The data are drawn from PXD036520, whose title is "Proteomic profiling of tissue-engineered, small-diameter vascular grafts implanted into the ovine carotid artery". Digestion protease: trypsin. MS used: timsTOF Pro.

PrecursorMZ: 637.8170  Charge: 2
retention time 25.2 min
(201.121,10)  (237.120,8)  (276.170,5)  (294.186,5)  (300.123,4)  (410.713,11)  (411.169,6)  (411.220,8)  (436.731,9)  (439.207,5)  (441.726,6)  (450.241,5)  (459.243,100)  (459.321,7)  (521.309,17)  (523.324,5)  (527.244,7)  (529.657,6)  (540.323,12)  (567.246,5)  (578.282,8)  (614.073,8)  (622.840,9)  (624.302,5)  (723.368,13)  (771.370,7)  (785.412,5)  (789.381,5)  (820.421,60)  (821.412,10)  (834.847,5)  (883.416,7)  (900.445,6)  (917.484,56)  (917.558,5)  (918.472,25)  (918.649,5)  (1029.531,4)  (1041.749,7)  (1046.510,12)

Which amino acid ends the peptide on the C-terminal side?
Lysine [K].

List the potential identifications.
EVEPPSDLNFK, probability 99%

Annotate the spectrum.
ion	m/z
a2	201.121
y2-H2O	276.170
y2	294.186
y7(2+)	410.713
y8-H2O(2+)	450.241
y8(2+)	459.243
y4	521.309
int PSDLN	527.244
int PPSDLN	624.302
y6	723.368
y7	820.421
y8-NH3	900.445
y8	917.484
y9	1046.510

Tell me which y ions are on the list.
y2, y4, y6, y7, y8 and y9.

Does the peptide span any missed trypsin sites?
No, none.

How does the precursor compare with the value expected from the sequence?
Taking 637.8168 as the calculated m/z, the error equals +0.3 ppm.